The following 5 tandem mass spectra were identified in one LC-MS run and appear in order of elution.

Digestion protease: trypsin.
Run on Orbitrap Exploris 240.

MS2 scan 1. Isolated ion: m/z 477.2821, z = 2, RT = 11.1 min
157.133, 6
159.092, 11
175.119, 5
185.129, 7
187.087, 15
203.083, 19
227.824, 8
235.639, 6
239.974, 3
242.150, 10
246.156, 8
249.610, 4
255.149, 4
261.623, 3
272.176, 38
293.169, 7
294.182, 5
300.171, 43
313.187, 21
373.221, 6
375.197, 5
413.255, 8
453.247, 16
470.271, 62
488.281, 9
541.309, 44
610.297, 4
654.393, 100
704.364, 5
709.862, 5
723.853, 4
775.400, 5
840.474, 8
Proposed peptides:
* LWLAPPTR (prob. 95%)
Marked peaks:
157.133, 6 = int LA-CO
159.092, 11 = immonium W
175.119, 5 = y1
185.129, 7 = int LA
187.087, 15 = unknown
203.083, 19 = unknown
227.824, 8 = unknown
235.639, 6 = y4^2+
239.974, 3 = unknown
242.150, 10 = unknown
246.156, 8 = unknown
249.610, 4 = unknown
255.149, 4 = unknown
261.623, 3 = unknown
272.176, 38 = a2
293.169, 7 = unknown
294.182, 5 = unknown
300.171, 43 = b2
313.187, 21 = unknown
373.221, 6 = y3
375.197, 5 = unknown
413.255, 8 = b3
453.247, 16 = y4-NH3
470.271, 62 = y4
488.281, 9 = unknown
541.309, 44 = y5
610.297, 4 = unknown
654.393, 100 = y6
704.364, 5 = unknown
709.862, 5 = unknown
723.853, 4 = unknown
775.400, 5 = unknown
840.474, 8 = y7

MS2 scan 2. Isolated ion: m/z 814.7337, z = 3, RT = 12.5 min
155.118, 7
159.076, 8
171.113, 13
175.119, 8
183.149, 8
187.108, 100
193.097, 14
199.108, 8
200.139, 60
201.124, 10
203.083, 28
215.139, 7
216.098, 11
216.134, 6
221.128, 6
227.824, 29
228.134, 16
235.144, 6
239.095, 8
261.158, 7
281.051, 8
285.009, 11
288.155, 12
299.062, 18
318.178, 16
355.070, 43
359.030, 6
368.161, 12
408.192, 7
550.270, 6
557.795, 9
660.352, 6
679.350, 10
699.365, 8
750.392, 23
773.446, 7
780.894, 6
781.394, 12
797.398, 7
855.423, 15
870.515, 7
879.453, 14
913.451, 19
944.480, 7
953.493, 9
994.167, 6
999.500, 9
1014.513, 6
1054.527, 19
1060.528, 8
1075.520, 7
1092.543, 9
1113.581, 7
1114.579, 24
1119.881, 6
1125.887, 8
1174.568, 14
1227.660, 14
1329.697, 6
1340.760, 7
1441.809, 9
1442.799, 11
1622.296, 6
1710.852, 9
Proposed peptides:
* LGYGNDLPFYKNFYAGGFGSVR (prob. 90%)
Marked peaks:
155.118, 7 = unknown
159.076, 8 = unknown
171.113, 13 = b2
175.119, 8 = y1
183.149, 8 = unknown
187.108, 100 = unknown
193.097, 14 = unknown
199.108, 8 = unknown
200.139, 60 = unknown
201.124, 10 = unknown
203.083, 28 = unknown
215.139, 7 = unknown
216.098, 11 = unknown
216.134, 6 = unknown
221.128, 6 = unknown
227.824, 29 = unknown
228.134, 16 = unknown
235.144, 6 = unknown
239.095, 8 = unknown
261.158, 7 = unknown
281.051, 8 = unknown
285.009, 11 = unknown
288.155, 12 = unknown
299.062, 18 = unknown
318.178, 16 = unknown
355.070, 43 = unknown
359.030, 6 = unknown
368.161, 12 = unknown
408.192, 7 = unknown
550.270, 6 = unknown
557.795, 9 = unknown
660.352, 6 = unknown
679.350, 10 = y7
699.365, 8 = unknown
750.392, 23 = y8
773.446, 7 = unknown
780.894, 6 = unknown
781.394, 12 = unknown
797.398, 7 = unknown
855.423, 15 = y15^2+
870.515, 7 = unknown
879.453, 14 = unknown
913.451, 19 = y9
944.480, 7 = unknown
953.493, 9 = unknown
994.167, 6 = unknown
999.500, 9 = unknown
1014.513, 6 = unknown
1054.527, 19 = unknown
1060.528, 8 = y10
1075.520, 7 = unknown
1092.543, 9 = unknown
1113.581, 7 = unknown
1114.579, 24 = unknown
1119.881, 6 = unknown
1125.887, 8 = unknown
1174.568, 14 = y11
1227.660, 14 = unknown
1329.697, 6 = unknown
1340.760, 7 = unknown
1441.809, 9 = unknown
1442.799, 11 = unknown
1622.296, 6 = unknown
1710.852, 9 = unknown

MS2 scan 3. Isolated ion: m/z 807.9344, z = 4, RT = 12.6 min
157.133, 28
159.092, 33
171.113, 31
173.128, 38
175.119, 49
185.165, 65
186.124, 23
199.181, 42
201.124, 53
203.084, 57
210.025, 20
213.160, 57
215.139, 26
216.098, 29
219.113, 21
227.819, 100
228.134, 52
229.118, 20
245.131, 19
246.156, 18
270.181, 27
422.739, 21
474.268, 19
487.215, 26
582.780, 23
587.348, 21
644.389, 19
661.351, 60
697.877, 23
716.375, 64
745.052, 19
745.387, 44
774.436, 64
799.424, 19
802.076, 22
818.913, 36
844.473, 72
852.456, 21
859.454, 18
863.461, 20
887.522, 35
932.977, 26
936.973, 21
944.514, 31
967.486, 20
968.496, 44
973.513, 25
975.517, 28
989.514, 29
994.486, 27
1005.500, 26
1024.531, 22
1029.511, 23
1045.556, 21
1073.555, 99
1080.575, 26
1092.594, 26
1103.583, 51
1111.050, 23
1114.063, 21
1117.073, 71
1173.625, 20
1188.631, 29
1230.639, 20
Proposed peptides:
* VIVEINTNLSPAFEGLHDIYIPTYRPTR (prob. 90%)
Marked peaks:
157.133, 28 = unknown
159.092, 33 = unknown
171.113, 31 = unknown
173.128, 38 = unknown
175.119, 49 = y1
185.165, 65 = a2
186.124, 23 = unknown
199.181, 42 = unknown
201.124, 53 = unknown
203.084, 57 = unknown
210.025, 20 = unknown
213.160, 57 = b2
215.139, 26 = unknown
216.098, 29 = unknown
219.113, 21 = unknown
227.819, 100 = unknown
228.134, 52 = unknown
229.118, 20 = unknown
245.131, 19 = unknown
246.156, 18 = unknown
270.181, 27 = unknown
422.739, 21 = unknown
474.268, 19 = unknown
487.215, 26 = unknown
582.780, 23 = unknown
587.348, 21 = unknown
644.389, 19 = unknown
661.351, 60 = unknown
697.877, 23 = y11^2+
716.375, 64 = int PTYRPT
745.052, 19 = y19^3+
745.387, 44 = y19^3+ 13C
774.436, 64 = unknown
799.424, 19 = unknown
802.076, 22 = unknown
818.913, 36 = unknown
844.473, 72 = unknown
852.456, 21 = unknown
859.454, 18 = unknown
863.461, 20 = unknown
887.522, 35 = unknown
932.977, 26 = unknown
936.973, 21 = unknown
944.514, 31 = unknown
967.486, 20 = unknown
968.496, 44 = unknown
973.513, 25 = unknown
975.517, 28 = unknown
989.514, 29 = y16^2+
994.486, 27 = unknown
1005.500, 26 = unknown
1024.531, 22 = unknown
1029.511, 23 = unknown
1045.556, 21 = unknown
1073.555, 99 = y18^2+
1080.575, 26 = unknown
1092.594, 26 = unknown
1103.583, 51 = unknown
1111.050, 23 = unknown
1114.063, 21 = unknown
1117.073, 71 = y19^2+
1173.625, 20 = y20^2+
1188.631, 29 = unknown
1230.639, 20 = y21^2+

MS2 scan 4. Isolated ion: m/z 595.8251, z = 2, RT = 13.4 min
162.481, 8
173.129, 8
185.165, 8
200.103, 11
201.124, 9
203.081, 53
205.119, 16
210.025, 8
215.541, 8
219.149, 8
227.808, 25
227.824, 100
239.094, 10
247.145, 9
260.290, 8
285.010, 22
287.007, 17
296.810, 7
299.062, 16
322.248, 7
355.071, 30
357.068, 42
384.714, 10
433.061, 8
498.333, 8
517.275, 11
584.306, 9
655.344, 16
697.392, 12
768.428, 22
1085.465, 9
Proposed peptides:
* AAGIGGEVIAFVS (prob. 90%)
Marked peaks:
162.481, 8 = unknown
173.129, 8 = unknown
185.165, 8 = unknown
200.103, 11 = b3
201.124, 9 = unknown
203.081, 53 = unknown
205.119, 16 = y2
210.025, 8 = unknown
215.541, 8 = unknown
219.149, 8 = unknown
227.808, 25 = unknown
227.824, 100 = unknown
239.094, 10 = unknown
247.145, 9 = unknown
260.290, 8 = unknown
285.010, 22 = unknown
287.007, 17 = unknown
296.810, 7 = unknown
299.062, 16 = unknown
322.248, 7 = unknown
355.071, 30 = unknown
357.068, 42 = unknown
384.714, 10 = unknown
433.061, 8 = unknown
498.333, 8 = unknown
517.275, 11 = unknown
584.306, 9 = unknown
655.344, 16 = b8
697.392, 12 = unknown
768.428, 22 = b9
1085.465, 9 = unknown

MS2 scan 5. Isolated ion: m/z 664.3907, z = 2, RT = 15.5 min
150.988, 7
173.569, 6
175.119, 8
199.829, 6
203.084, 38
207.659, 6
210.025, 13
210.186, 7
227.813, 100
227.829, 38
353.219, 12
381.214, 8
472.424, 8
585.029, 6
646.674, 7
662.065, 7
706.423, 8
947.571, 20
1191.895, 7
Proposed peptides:
* (pyro)-QIGVLQLIAAYR (prob. 90%)
Marked peaks:
150.988, 7 = unknown
173.569, 6 = unknown
175.119, 8 = y1
199.829, 6 = unknown
203.084, 38 = unknown
207.659, 6 = unknown
210.025, 13 = unknown
210.186, 7 = unknown
227.813, 100 = unknown
227.829, 38 = unknown
353.219, 12 = a4
381.214, 8 = b4
472.424, 8 = unknown
585.029, 6 = unknown
646.674, 7 = unknown
662.065, 7 = unknown
706.423, 8 = y6
947.571, 20 = y8
1191.895, 7 = unknown